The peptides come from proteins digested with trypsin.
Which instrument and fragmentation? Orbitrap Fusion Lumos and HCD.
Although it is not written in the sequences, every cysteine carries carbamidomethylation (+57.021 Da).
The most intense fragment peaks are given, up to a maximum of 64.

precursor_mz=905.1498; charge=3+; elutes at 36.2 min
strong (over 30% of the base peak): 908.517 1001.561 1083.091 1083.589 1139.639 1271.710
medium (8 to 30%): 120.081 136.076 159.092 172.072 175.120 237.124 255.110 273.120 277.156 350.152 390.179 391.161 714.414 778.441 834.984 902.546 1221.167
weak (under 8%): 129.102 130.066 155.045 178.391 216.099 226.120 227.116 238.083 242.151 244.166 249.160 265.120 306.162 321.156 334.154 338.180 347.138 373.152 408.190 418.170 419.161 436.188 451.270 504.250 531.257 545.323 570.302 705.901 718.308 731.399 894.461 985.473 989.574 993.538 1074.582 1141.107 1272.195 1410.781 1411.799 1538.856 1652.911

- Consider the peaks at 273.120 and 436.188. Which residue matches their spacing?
  The residue mass of tyrosine (Y) is 163.063, which matches the gap of 163.068.

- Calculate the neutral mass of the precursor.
  Evaluating 3 × (m/z − 1.00728) gives 2712.428 Da.

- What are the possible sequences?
  GNTYLYWFLQRPGQSPQLLIYR (confident)

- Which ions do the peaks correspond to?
  immonium F (120.081) | immonium Y (136.076) | b2-17 (155.045) | immonium W (159.092) | b2 (172.072) | y1 (175.120) | NT internal (216.099) | PQ internal (226.120) | TY-28 internal (237.124) | LQ internal (242.151) | YL-28 internal (249.160) | b3-18 (255.110) | TY internal (265.120) | b3 (273.120) | YL internal (277.156) | WF-28 internal (306.162) | y2-17 (321.156) | WF internal (334.154) | y2 (338.180) | YW internal (350.152) | a4 (408.190) | b4-18 (418.170) | b4-17 (419.161) | b4 (436.188) | y3 (451.270) | b5-18 (531.257) | FLQR internal (545.323) | y12-17^2 (705.901) | y12^2 (714.414) | y13^2 (778.441) | y14^2 (834.984) | y7 (902.546) | y15^2 (908.517) | y8 (989.574) | y16^2 (1001.561) | y17-17^2 (1074.582) | y17^2 (1083.091) | y17^2 isotope (1083.589) | y18^2 (1139.639) | y19^2 (1221.167) | y11 (1271.710) | y12-17 (1410.781) | y13-17 (1538.856)

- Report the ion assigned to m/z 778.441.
  For m/z 778.441, the assignment is y13^2: the last 13 residues (QRPGQSPQLLIYR), charge 2+.

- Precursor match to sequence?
  Referenced to the computed m/z of 905.1465, the error is +3.7 ppm.